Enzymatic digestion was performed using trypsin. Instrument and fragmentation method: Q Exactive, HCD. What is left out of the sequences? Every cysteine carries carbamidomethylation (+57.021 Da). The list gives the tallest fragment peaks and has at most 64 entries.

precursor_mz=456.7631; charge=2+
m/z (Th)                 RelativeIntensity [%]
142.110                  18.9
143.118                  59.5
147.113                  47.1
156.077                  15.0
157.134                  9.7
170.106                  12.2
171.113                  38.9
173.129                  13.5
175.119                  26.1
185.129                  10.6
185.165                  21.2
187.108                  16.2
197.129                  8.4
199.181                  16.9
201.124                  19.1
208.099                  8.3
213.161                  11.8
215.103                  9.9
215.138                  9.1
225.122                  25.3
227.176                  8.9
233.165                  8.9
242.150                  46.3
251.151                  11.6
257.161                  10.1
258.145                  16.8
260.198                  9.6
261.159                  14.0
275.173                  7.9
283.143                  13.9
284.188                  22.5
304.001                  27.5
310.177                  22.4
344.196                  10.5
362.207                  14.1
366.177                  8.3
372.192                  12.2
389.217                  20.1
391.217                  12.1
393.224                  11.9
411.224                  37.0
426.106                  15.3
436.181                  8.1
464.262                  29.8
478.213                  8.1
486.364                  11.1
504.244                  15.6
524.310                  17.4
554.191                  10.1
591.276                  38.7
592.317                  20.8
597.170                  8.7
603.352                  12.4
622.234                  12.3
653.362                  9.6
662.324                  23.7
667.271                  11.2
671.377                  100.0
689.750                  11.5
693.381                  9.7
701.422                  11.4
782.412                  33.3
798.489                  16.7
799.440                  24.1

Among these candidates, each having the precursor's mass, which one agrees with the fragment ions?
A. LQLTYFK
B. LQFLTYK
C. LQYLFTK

B, that is, LQFLTYK.

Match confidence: confident, 99%
Marked peaks:
147.113 → y1
310.177 → y2
411.224 → y3
524.310 → y4
671.377 → y5
799.440 → y6
242.150 → b2
389.217 → b3
603.352 → b5
653.362 → y5-H2O
782.412 → y6-NH3
391.217 → y6-H2O 2+
225.122 → b2-NH3
372.192 → b3-NH3
344.196 → int(FLT-H2O)
362.207 → int(FLT)
Likely interfering peptide: IHDPAGALQAAFR [z=3] - y1 175.119, b2 251.151, b3 366.177, y3 393.224, y4 464.262, b7 662.324